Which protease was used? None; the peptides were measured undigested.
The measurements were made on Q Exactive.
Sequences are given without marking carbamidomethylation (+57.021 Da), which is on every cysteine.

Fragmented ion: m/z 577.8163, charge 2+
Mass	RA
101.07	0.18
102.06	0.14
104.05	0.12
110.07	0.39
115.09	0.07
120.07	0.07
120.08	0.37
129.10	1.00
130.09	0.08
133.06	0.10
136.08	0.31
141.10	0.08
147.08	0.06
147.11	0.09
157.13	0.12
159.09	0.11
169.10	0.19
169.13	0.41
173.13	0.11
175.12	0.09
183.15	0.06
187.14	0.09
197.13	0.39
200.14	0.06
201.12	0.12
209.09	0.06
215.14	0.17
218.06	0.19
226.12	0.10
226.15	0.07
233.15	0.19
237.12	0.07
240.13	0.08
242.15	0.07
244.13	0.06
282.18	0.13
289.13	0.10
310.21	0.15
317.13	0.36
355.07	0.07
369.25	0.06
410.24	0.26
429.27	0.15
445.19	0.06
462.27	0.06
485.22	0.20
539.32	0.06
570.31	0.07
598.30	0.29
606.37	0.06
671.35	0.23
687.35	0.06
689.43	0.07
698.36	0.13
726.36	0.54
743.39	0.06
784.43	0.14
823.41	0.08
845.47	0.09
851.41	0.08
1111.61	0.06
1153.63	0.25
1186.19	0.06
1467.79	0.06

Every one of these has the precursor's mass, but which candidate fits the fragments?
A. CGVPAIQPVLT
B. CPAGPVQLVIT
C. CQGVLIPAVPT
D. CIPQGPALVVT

Pick A, CGVPAIQPVLT. b and y ions matched to peaks: 9 for A, 3 for B, 3 for C and 1 for D.

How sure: 99%
Explained peaks:
- 101.07: imm Q
- 102.06: y1-H2O
- 120.07: y1
- 215.14: y2-H2O
- 218.06: b2
- 233.15: y2
- 282.18: internal-PAI
- 289.13: a3
- 310.21: internal-PVL
- 317.13: b3
- 410.24: internal-PAIQ
- 429.27: y4
- 485.22: b5
- 539.32: y5-H2O
- 570.31: a6
- 598.30: b6
- 698.36: a7
- 726.36: b7
- 823.41: b8